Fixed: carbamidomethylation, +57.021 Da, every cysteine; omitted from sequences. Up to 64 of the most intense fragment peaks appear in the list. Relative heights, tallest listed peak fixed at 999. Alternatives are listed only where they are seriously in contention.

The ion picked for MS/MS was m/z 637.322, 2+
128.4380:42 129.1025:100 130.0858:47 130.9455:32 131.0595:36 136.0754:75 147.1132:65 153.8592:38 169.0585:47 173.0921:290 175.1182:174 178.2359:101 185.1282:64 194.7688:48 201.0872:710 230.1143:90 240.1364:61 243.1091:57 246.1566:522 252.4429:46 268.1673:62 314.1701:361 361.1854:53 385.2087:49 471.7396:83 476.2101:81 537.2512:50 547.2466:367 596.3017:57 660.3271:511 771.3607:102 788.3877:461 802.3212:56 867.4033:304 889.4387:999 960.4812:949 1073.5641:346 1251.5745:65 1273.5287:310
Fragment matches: 173.0921 (a_2+), 175.1182 (y_1+), 185.1282 (internal-LA), 201.0872 (b_2+), 230.1143 (internal-TQ), 246.1566 (y_2+), 314.1701 (b_3+), 361.1854 (y_3+), 385.2087 (b_4+), 471.7396 (y_9-H2O++), 476.2101 (y_4+), 547.2466 (y_5+), 596.3017 (b_6-H2O+), 660.3271 (y_6+), 771.3607 (y_7-NH3+), 788.3877 (y_7+), 889.4387 (y_8+), 960.4812 (y_9+), 1073.5641 (y_10+)
Candidate: AELATQLADN[+0.9840]AR (0.99)
Modified residues: deamidation on N10
Formula: C52H88N16O21
Intensity explained: 79%
Cleavages seen: 10 of 11
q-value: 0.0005
Taxon: Trichoplusia ni
Order not shown by the fragments: A1-E2

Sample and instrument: Organisms in this study: Spodoptera frugiperda and Trichoplusia ni. The proteins were cleaved with trypsin. Multiply charged fragments may be listed at their singly charged m/z, since the data were charge-deconvoluted.